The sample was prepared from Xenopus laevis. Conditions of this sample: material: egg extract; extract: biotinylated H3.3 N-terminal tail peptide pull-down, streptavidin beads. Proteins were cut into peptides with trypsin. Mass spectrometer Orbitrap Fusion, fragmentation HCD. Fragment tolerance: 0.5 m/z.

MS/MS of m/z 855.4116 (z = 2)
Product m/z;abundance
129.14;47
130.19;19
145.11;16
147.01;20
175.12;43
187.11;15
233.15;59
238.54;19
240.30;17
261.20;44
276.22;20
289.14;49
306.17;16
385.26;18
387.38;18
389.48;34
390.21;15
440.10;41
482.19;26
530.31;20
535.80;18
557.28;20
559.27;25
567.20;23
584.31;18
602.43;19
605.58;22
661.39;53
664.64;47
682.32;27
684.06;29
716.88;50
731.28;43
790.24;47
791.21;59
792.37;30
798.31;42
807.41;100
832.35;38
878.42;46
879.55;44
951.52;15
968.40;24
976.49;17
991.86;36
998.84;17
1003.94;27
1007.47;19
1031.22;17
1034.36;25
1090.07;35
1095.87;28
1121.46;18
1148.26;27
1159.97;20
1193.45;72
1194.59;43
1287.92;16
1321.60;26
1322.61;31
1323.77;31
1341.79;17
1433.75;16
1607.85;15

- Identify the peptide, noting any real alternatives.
  IFQKGEEPVDYDGGR
ID confidence: 99%

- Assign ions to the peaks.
    175.12 y1
  289.14 y3
  567.20 y5
  682.32 y6
  878.42 y8
  440.10 y8(2+)
  1007.47 y9
  1193.45 y11
  1321.60 y12
  661.39 y12(2+)
  261.20 b2
  832.35 b7
  557.28 b5-NH3
  233.15 a2
  1194.59 y11+i